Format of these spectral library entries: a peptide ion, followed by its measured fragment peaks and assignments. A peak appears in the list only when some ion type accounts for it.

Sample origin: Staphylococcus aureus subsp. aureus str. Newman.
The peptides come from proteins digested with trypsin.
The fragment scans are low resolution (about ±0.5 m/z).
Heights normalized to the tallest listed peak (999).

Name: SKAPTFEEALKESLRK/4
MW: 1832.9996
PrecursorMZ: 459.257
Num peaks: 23
198.1 23 b2-H2O
199.2 47 b2-NH3
216.1 131 b2
252.2 95 y4 2+
285.3 63 y2-H2O
380.9 220 y6 2+
450.7 393 y11 3+
472.7 300 y8 2+
516.8 480 y13 3+
537.5 823 y9 2+
540.4 902 y14 3+
593.0 352 b11-H2O 2+ or y10-H2O 2+
602.1 999 y10 2+ or b11 2+
614.5 151 y5-H2O or b6-H2O
632.4 131 y5 or b6
657.5 107 b12-H2O 2+
666.7 94 b12 2+ or y11-H2O 2+
675.6 505 y11 2+
726.2 118 y12 2+
760.5 161 y6
774.5 21 y13 2+
890.6 27 b8
891.5 20 b8 M+1
Est. probability: 99%

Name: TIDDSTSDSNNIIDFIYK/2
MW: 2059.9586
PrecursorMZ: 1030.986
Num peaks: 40
310.2 126 y2
423.4 155 y3
445.3 122 b4
532.4 83 b5
570.4 392 y4
571.3 132 y4 M+1
615.4 83 b6-H2O
668.5 71 y5-NH3
685.5 865 y5
686.5 298 y5 M+1
798.6 999 y6
799.5 388 y6 M+1
835.6 185 b8
911.8 238 y7
912.7 165 y7 M+1
1008.7 106 y8-NH3
1121.7 76 y9-H2O
1133.6 75 b11-NH3
1139.7 291 y9
1140.8 148 y9 M+1
1226.7 441 y10
1245.6 205 b12-H2O
1263.7 293 b12
1264.7 252 b12 M+1
1341.8 546 y11
1342.8 559 y11 M+1
1376.8 186 b13
1377.9 146 b13 M+1
1428.9 544 y12
1429.8 497 y12 M+1
1491.9 208 b14
1492.9 116 b14 M+1
1530.0 272 y13
1531.0 155 y13 M+1
1617.0 99 y14
1621.8 140 b15-NH3
1622.9 93 b15-NH3 M+1
1638.9 164 b15
1639.7 147 b15 M+1
1731.8 68 y15
Est. probability: 99%